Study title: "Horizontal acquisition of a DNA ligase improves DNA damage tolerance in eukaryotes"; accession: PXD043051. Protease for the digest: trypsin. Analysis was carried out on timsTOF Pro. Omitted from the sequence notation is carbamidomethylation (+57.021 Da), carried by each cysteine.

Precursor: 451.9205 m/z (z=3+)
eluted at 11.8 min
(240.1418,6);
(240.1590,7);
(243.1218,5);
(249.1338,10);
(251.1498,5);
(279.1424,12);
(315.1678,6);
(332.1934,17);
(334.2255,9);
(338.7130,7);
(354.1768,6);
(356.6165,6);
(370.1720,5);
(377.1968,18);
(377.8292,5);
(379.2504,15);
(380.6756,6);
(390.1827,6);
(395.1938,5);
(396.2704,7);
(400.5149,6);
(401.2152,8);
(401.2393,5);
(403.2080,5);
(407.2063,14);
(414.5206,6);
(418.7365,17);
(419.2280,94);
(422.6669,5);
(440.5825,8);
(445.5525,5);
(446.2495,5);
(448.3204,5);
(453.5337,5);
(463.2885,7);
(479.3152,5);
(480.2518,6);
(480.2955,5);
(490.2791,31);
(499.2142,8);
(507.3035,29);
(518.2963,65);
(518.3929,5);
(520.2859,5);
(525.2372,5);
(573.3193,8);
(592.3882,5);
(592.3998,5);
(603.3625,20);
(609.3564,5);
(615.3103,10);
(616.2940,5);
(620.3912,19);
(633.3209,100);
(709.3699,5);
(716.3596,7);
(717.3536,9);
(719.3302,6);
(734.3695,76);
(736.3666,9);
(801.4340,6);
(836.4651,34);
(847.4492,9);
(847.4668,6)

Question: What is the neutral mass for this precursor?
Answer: First m/z − 1.00728, then × 3: 1352.740 Da.

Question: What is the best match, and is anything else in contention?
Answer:
1) KHLQLTDVSGQK	confident

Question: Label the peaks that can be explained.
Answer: 249.1338 [b2-NH3]; 251.1498 [internal HL]; 315.1678 [y3-NH3]; 332.1934 [y3]; 379.2504 [b3]; 401.2152 [y4-H2O]; 418.7365 [b7^2]; 419.2280 [y4]; 446.2495 [p-NH3^3]; 490.2791 [b4-NH3]; 507.3035 [b4]; 518.2963 [y5]; 603.3625 [b5-NH3]; 615.3103 [y6-H2O]; 616.2940 [y6-NH3]; 620.3912 [b5]; 633.3209 [y6]; 716.3596 [y7-H2O]; 717.3536 [y7-NH3]; 734.3695 [y7]; 836.4651 [b7]; 847.4492 [y8]

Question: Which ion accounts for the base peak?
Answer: The peak at m/z 633.3209 comes from y6, that is, the last 6 residues (DVSGQK), charge 1+.